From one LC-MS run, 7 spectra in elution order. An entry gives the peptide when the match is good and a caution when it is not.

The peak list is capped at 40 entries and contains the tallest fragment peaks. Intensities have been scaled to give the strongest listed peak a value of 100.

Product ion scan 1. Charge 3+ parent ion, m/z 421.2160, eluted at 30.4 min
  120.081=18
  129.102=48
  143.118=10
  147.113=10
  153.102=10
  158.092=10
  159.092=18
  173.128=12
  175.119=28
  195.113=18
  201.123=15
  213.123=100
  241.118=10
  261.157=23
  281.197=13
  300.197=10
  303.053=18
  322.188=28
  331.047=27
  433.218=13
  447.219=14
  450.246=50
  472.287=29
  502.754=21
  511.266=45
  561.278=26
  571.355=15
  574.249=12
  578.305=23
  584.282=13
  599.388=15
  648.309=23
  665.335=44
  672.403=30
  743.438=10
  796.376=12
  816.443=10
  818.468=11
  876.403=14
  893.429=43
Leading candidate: [+26.0157]-DVKPMSQQFR
P(correct): 0.90
Share of listed intensity explained: 58%
Peak labels:
m/z 213.123: a2
m/z 450.246: y3
m/z 511.266: y8(2+)
m/z 665.335: y5
m/z 893.429: y7
m/z 175.119: y1
m/z 322.188: y2
m/z 561.278: y4-NH3
m/z 578.305: y4
m/z 648.309: y5-NH3
m/z 502.754: y8-NH3(2+)
m/z 120.081: imm. F
m/z 876.403: y7-NH3
m/z 447.219: y7(2+)
m/z 433.218: y3-NH3
m/z 796.376: y6
m/z 158.092: y1-NH3
m/z 241.118: b2

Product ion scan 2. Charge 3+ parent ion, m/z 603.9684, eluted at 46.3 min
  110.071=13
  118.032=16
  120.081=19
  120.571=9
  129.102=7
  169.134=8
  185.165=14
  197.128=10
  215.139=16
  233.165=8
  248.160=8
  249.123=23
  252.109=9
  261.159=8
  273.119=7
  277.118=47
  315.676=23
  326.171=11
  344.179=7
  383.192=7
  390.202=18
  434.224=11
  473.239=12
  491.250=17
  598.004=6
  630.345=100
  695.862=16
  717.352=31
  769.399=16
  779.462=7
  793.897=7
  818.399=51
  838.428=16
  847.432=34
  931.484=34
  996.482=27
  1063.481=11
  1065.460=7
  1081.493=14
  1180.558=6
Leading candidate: SGQFPVIENSVPVGETK with a sodium ion in place of a proton (+21.982 Da) (unlocalised)
P(correct): 0.40
Peak labels:
m/z 630.345: y6
m/z 315.676: y6(2+)
m/z 120.081: imm. F
m/z 769.399: y14(2+)
m/z 695.862: y13(2+)
m/z 1081.493: b10
m/z 434.224: y4
m/z 1063.481: b10-H2O
m/z 248.160: y2
m/z 383.192: internal PVGE
m/z 273.119: b3
m/z 129.102: y1-H2O
m/z 1180.558: b11

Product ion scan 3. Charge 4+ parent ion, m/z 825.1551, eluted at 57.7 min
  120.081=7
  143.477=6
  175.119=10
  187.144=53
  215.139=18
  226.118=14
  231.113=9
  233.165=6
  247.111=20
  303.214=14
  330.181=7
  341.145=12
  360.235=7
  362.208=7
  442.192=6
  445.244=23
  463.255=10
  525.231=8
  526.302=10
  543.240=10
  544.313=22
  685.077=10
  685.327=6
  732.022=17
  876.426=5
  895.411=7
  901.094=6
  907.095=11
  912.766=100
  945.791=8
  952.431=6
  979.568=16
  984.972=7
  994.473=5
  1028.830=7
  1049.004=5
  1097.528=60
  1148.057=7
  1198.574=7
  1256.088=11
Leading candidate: TIFTVPQDTTPGATSNDLHH[+57.0215]LVSVMC[+57.0215]DKR
P(correct): 0.30
Other possibilities: TIFTVPQDTTPGATSNDLH[+57.0215]HLVSVMC[+57.0215]DKR (0.30); TIFTVPQDTTPGATSND[+57.0215]LHHLVSVMC[+57.0215]DKR (0.10)
The peaks do not settle the modification site.
Peak labels (first sequence):
m/z 912.766: y24(3+)
m/z 1097.528: y19(2+)
m/z 187.144: a2
m/z 445.244: b4-H2O
m/z 544.313: b5-H2O
m/z 215.139: b2
m/z 732.022: y19(3+)
m/z 303.214: y2
m/z 226.118: internal PQ
m/z 341.145: internal PQD
m/z 1256.088: y22(2+)
m/z 175.119: y1
m/z 543.240: internal PQDTT
m/z 463.255: b4
m/z 945.791: y25(3+)
m/z 1198.574: y21(2+)
m/z 984.972: y16(2+)
m/z 362.208: b3
m/z 895.411: y7
m/z 120.081: imm. F
m/z 1148.057: y20(2+)
m/z 442.192: internal PQDT
m/z 994.473: y8
m/z 1049.004: y18(2+)

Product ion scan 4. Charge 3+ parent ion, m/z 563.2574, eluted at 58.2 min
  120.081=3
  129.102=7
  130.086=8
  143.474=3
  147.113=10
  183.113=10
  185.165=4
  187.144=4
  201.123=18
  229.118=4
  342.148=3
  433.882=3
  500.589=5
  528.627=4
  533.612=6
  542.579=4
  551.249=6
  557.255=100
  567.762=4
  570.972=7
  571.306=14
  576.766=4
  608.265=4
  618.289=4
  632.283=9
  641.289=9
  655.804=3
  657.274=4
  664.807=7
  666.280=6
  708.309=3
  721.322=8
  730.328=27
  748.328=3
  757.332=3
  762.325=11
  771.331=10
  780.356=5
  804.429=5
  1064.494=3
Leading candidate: EVMLLQATVEEMEK plus a calcium ion in place of two protons (+37.947 Da), site not determined
P(correct): 0.40
Peak labels:
m/z 557.255: precursor-H2O(3+)
m/z 730.328: y12(2+)
m/z 201.123: a2
m/z 147.113: y1
m/z 721.322: y12-H2O(2+)
m/z 130.086: y1-NH3
m/z 664.807: y11(2+)
m/z 129.102: y1-H2O
m/z 608.265: y10(2+)
m/z 229.118: b2
m/z 655.804: y11-H2O(2+)
m/z 342.148: b3-H2O

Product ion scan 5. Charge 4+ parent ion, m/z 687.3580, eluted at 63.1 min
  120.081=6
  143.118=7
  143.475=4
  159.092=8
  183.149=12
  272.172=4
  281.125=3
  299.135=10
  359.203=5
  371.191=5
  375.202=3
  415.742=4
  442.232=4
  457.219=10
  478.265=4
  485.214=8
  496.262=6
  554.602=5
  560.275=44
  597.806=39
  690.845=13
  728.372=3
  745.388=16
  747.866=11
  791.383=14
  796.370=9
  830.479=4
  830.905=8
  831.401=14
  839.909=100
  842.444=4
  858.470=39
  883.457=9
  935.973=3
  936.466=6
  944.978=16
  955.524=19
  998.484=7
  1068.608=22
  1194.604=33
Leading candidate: GLGFLQEIPIPSNWPVDAMK[+57.0215]HSPR
P(correct): 0.60
Other possibilities: GLGFLQEIPIPSNWPVDAM[+57.0215]KHSPR (0.10)
The peaks do not settle the modification site.
Peak labels (first sequence):
m/z 839.909: y14(2+)
m/z 560.275: y14(3+)
m/z 597.806: y10(2+)
m/z 858.470: b8
m/z 1194.604: y10
m/z 1068.608: b10
m/z 955.524: b9
m/z 944.978: y16(2+)
m/z 745.388: b7
m/z 791.383: y13(2+)
m/z 831.401: y14-NH3(2+)
m/z 690.845: y11(2+)
m/z 747.866: y12(2+)
m/z 299.135: internal PSN
m/z 883.457: y7
m/z 830.905: y14-H2O(2+)
m/z 159.092: imm. W
m/z 485.214: internal PSNW
m/z 143.118: a2
m/z 998.484: y8
m/z 496.262: y4
m/z 120.081: imm. F
m/z 936.466: y16-NH3(2+)
m/z 359.203: y3
m/z 371.191: internal LQE
m/z 442.232: y7(2+)
m/z 830.479: a8
m/z 272.172: y2
m/z 935.973: y16-H2O(2+)
m/z 281.125: internal PSN-H2O
m/z 375.202: b4

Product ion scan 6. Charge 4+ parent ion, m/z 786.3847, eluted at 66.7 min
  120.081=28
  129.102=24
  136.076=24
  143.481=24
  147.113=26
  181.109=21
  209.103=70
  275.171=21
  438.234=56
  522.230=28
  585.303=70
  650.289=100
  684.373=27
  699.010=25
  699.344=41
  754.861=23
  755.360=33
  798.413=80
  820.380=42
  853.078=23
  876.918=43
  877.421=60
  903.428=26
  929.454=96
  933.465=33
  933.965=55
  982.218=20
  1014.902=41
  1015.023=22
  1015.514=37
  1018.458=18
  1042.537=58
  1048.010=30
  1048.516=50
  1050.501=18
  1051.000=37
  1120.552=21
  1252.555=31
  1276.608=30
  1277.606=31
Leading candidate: HAPTDQPGVDAYKQMLISM[+15.9949]LMNVFYQK at M+1
P(correct): 0.90
Share of listed intensity explained: 80%
Peak labels:
m/z 650.289: b6
m/z 929.454: y7
m/z 798.413: y6
m/z 209.103: b2
m/z 585.303: y4
m/z 877.421: b16(2+) 13C
m/z 1042.537: y8
m/z 438.234: y3
m/z 933.965: b17(2+) 13C
m/z 876.918: b16(2+)
m/z 820.380: b15(2+)
m/z 1051.000: b19(2+) 13C
m/z 755.360: b14(2+) 13C
m/z 933.465: b17(2+)
m/z 1277.606: y10 13C
m/z 1252.555: b12
m/z 1276.608: y10
m/z 120.081: imm. F
m/z 522.230: b5
m/z 684.373: y5
m/z 147.113: y1
m/z 903.428: b9
m/z 136.076: imm. Y
m/z 129.102: y1-H2O
m/z 754.861: b14(2+)
m/z 853.078: b23(3+)
m/z 275.171: y2
m/z 181.109: a2
m/z 1050.501: b19(2+)
m/z 1018.458: b10

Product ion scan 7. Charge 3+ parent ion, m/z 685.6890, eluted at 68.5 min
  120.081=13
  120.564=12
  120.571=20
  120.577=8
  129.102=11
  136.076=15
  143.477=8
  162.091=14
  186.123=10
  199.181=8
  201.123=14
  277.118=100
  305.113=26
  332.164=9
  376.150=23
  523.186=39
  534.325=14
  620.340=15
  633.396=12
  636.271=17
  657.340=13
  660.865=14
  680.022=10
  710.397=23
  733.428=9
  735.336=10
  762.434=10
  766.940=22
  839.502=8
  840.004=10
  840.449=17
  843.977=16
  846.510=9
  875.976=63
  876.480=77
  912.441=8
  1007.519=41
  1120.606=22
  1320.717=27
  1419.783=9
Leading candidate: [+26.0157]-DYAM[+15.9949]IVSLLMNEVTSAKK
P(correct): 0.85
Share of listed intensity explained: 79%
Peak labels:
m/z 277.118: a2
m/z 876.480: y8
m/z 875.976: y16(2+)
m/z 1007.519: y9
m/z 523.186: b4
m/z 1320.717: y12
m/z 305.113: b2
m/z 376.150: b3
m/z 710.397: y13(2+)
m/z 1120.606: y10
m/z 766.940: y14(2+)
m/z 840.449: y15(2+)
m/z 636.271: b5
m/z 843.977: y16-CH4SO(2+)
m/z 136.076: imm. Y
m/z 534.325: y5
m/z 660.865: y12(2+)
m/z 201.123: internal SL
m/z 633.396: y6
m/z 129.102: y1-H2O
m/z 762.434: y7
m/z 680.022: precursor-NH3(3+)
m/z 735.336: b6
m/z 1419.783: y13
m/z 332.164: internal AM[+15.9949]I

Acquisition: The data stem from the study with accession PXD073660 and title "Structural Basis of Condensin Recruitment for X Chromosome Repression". The sample material stems from Caenorhabditis elegans. The study asks how the C. elegans dosage compensation condensin IDC is recruited to the X chromosomes and identifies SDC-3 as an adaptor binding the DPY-27 elbow. Purified recombinant condensin IDC subcomplexes and SDC-3 fragments were cross-linked with BS3 and analysed by cross-linking mass spectrometry to support cryo-EM structural modelling. Recombinant proteins cross-linked with 0.5 mM BS3, cross-linked bands excised from SDS-PAGE, in-gel trypsin digest; Vanquish Neo with 50 cm µPAC Neo column, 60 min gradient; Orbitrap Ascend DDA, stepped HCD. The sample: treatment: BS3 cross-linking; dose: 0.5 mM BS3; extract: in-gel trypsin digest of cross-linked bands. Proteolysis: trypsin. Tandem mass spectra were obtained on Orbitrap Ascend.